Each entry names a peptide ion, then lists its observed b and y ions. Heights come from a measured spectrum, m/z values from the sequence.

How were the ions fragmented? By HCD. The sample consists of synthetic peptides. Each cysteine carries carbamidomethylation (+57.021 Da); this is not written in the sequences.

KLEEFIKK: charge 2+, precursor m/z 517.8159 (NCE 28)
147.1128 / 10000 "y1" | 242.1863 / 2808 "b2" | 275.2078 / 5311 "y2" | 371.2289 / 1049 "b3" |
388.2918 / 957 "y3" | 397.2263 / 97 "y6++" | 444.7631 / 142 "b7++" | 453.7684 / 1751 "y7++" |
535.3602 / 1712 "y4" | 647.3399 / 1976 "b5" | 664.4028 / 1913 "y5" | 760.4240 / 5559 "b6" |
793.4454 / 7986 "y6" | 888.5189 / 4612 "b7" | 906.5295 / 9577 "y7"

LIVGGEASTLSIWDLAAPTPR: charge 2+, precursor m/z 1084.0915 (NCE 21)
175.1190 / 217 "y1" | 227.1754 / 1196 "b2" | 272.1717 / 1405 "y2" | 326.2438 / 606 "b3" |
373.2194 / 383 "y3" | 383.2653 / 236 "b4" | 440.2867 / 287 "b5" | 470.2722 / 9971 "y4" |
541.3093 / 10000 "y5" | 569.3293 / 1283 "b6" | 612.3464 / 3013 "y6" | 640.3665 / 1703 "b7" |
725.4304 / 1448 "y7" | 727.3985 / 998 "b8" | 828.4462 / 965 "b9" | 840.4574 / 2017 "y8" |
921.4733 / 527 "y18++" | 941.5302 / 2173 "b10" | 971.0074 / 2094 "y19++" | 1026.5367 / 5454 "y9" |
1027.5494 / 3250 "y20++" | 1028.5623 / 1434 "b11" | 1139.6207 / 1796 "y10" | 1141.6464 / 903 "b12" |
1226.6528 / 5791 "y11" | 1327.7256 / 467 "b13" | 1339.7368 / 1754 "y12" | 1440.7845 / 1506 "y13" |
1442.7526 / 780 "b14" | 1527.8165 / 2028 "y14" | 1555.8367 / 318 "b15" | 1598.8536 / 1243 "y15" |
1626.8738 / 1276 "b16" | 1697.9109 / 1096 "b17" | 1841.9392 / 314 "y18"

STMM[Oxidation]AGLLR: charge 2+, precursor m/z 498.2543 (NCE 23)
175.1190 / 905 "y1" | 189.0870 / 2324 "b2" | 288.2030 / 858 "y2" | 320.1275 / 551 "b3" |
338.6942 / 395 "y6++" | 401.2871 / 459 "y3" | 404.2144 / 10000 "y7++" | 454.7383 / 1675 "y8++" |
458.3085 / 3054 "y4" | 467.1629 / 1368 "b4" | 529.3456 / 4319 "y5" | 538.2000 / 771 "b5" |
595.2214 / 115 "b6" | 676.3810 / 5679 "y6" | 708.3055 / 274 "b7" | 807.4216 / 5571 "y7" |
821.3896 / 235 "b8"

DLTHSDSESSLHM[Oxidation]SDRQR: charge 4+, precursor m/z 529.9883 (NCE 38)
175.1190 / 6230 "y1" | 229.1183 / 4141 "b2" | 230.1430 / 4404 "y3++" | 287.6564 / 735 "y4++" |
303.1775 / 3740 "y2" | 315.8155 / 2673 "y7+++" | 331.1725 / 1450 "y5++" | 353.5102 / 523 "y8+++" |
382.5208 / 581 "y9+++" | 404.6902 / 3562 "y6++" | 459.2786 / 6890 "y3" | 467.2249 / 3171 "b4" |
473.2196 / 10000 "y7++" | 529.7617 / 6431 "y8++" | 554.2569 / 3250 "b5" | 573.2776 / 5830 "y9++" |
596.5957 / 1473 "y15+++" | 616.7936 / 8203 "y10++" | 669.2839 / 6338 "b6" | 681.3149 / 626 "y11++" |
724.8310 / 2903 "y12++" | 756.3159 / 5269 "b7" | 782.3444 / 1359 "y13++" | 825.8605 / 3220 "y14++" |
885.3585 / 2159 "b8" | 972.3905 / 595 "b9"

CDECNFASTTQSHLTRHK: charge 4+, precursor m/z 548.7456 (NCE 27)
147.1128 / 1020 "y1" | 405.1075 / 905 "b3" | 456.2444 / 319 "y12+++" | 503.7807 / 259 "y8++" |
543.2815 / 385 "y14+++" | 554.3045 / 1366 "y9++" | 565.1381 / 449 "b4" | 604.8284 / 2030 "y10++" |
648.3444 / 10000 "y11++" | 679.1810 / 2791 "b5" | 683.8629 / 6377 "y12++" | 757.3972 / 316 "y13++" |
826.2495 / 809 "b6"

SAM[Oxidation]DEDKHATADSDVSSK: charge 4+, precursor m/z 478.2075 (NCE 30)
147.1128 / 3677 "y1" | 159.0764 / 2527 "b2" | 210.6263 / 1012 "y4++" | 234.1448 / 2771 "y2" |
321.1768 / 10000 "y3" | 368.1538 / 1096 "b10+++" | 420.2453 / 5049 "y4" | 535.2722 / 1921 "y5" |
551.7271 / 1626 "b10++" | 587.2457 / 1273 "b11++" | 622.3043 / 1637 "y6" | 644.7592 / 3147 "b12++" |
688.2751 / 1328 "b13++" | 745.7886 / 5439 "b14++"

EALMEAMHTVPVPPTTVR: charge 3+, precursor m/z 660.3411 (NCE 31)
175.1190 / 710 "y1" | 201.0870 / 2174 "b2" | 274.1874 / 126 "y2" | 287.1714 / 1339 "y5++" |
314.1711 / 990 "b3" | 335.6978 / 9331 "y6++" | 375.2350 / 149 "y3" | 433.7584 / 138 "y8++" |
445.2115 / 169 "b4" | 476.2827 / 398 "y4" | 507.7228 / 395 "b9++" | 573.3355 / 3386 "y5" |
602.3458 / 206 "y11++" | 605.7834 / 129 "b11++" | 670.3882 / 10000 "y6" | 703.3846 / 119 "y13++" |
752.3704 / 177 "b14++" | 767.9059 / 427 "y14++" | 769.4567 / 214 "y7" | 833.4262 / 822 "y15++" |
853.4180 / 410 "b16++" | 866.5094 / 8579 "y8" | 889.9682 / 614 "y16++" | 965.5778 / 638 "y9" |
1014.4383 / 567 "b9" | 1066.6255 / 645 "y10" | 1113.5067 / 863 "b10" | 1309.6279 / 134 "b12"

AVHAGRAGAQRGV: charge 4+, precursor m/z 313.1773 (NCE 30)
331.2088 / 1086 "y3" | 360.5321 / 6187 "y11+++" | 360.6986 / 888 "b8++" | 436.2465 / 1464 "y9++" |
459.2674 / 610 "y4" | 471.7650 / 10000 "y10++" | 540.2945 / 1898 "y11++"